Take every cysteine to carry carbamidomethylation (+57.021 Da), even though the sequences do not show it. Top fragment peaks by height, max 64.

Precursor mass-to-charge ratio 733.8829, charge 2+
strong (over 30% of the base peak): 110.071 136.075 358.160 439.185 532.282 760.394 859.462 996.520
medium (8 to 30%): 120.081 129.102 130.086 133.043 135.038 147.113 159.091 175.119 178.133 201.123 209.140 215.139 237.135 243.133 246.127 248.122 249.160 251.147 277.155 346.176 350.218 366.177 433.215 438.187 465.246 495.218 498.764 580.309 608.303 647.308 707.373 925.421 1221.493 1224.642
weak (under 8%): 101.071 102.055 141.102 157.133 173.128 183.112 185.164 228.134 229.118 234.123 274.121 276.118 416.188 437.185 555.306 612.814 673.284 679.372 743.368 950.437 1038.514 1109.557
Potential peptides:
1. LEDLHVLDVSGNR, probability 99%
Chemical formula: C62H103N19O22; Calculated mass: 1465.7525 Da; Precursor error: -0.9 ppm; Cleavages seen: 9 of 12; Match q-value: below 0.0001; Protein: SCRIB (MEDL_5101, A0A8S3Q6B9); Taxon: Mytilus edulis; Precursor neutral mass: 1465.751 Da; Order taken from the database: L1-E2, S10-N12
Peak assignments:
| m/z | ion |
|---|---|
| 175.119 | y1+ |
| 433.215 | y4+ |
| 532.282 | y5+ |
| 647.308 | y6+ |
| 760.394 | y7+ |
| 859.462 | y8+ |
| 996.520 | y9+ |
| 498.764 | y9++ |
| 555.306 | y10++ |
| 1224.642 | y11+ |
| 612.814 | y11++ |
| 243.133 | b2+ |
| 358.160 | b3+ |
| 608.303 | b5+ |
| 707.373 | b6+ |
| 416.188 | y4-NH3+ |
| 743.368 | y7-NH3+ |
| 215.139 | a2+ |
| 580.309 | a5+ |
| 679.372 | a6+ |
| 201.123 | int. DL-CO |
| 209.140 | int. HV-CO |
| 229.118 | int. DL |
| 237.135 | int. HV |
| 350.218 | int. LHV |
| 366.177 | int. DLH |
| 465.246 | int. DLHV |
| 495.218 | int. EDLH |
| 102.055 | imm(E) |
| 110.071 | imm(H) |

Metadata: Sample species: Mytilus edulis. Experimental condition: material: digestive gland mitochondria; extract: phosphoprotein enrichment; treatment: hypoxia-reoxygenation (10 min anoxia, 15 min reoxygenation). Digestion protease: trypsin. Spectra were acquired on Q Exactive.